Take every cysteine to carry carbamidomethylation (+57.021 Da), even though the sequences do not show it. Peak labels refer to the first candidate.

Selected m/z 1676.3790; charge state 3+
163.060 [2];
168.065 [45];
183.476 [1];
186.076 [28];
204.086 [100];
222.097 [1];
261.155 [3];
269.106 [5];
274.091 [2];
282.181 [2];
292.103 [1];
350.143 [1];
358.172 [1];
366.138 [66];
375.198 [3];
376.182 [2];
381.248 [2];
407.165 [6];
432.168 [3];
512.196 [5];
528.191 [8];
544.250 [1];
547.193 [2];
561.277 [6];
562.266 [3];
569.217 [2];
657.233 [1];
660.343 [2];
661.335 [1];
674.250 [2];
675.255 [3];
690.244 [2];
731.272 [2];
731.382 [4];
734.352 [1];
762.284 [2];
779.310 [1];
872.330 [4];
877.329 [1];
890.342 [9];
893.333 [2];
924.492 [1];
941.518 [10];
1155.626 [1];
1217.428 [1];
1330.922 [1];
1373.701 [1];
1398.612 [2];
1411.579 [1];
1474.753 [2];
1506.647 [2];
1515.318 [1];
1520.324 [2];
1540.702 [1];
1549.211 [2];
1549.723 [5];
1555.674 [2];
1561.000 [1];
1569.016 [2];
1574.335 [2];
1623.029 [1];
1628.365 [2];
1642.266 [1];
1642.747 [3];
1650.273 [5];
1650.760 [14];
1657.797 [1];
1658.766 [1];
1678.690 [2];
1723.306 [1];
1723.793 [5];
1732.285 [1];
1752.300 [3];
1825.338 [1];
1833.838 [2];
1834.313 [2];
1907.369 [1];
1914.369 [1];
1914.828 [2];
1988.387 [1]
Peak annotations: none made
Shortlist: unknown
Measured neutral mass: 5026.115 Da

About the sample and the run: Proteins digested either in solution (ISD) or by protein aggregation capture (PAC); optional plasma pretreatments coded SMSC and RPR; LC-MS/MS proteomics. Proteins were cut into peptides with trypsin. Ion dissociation was performed by HCD.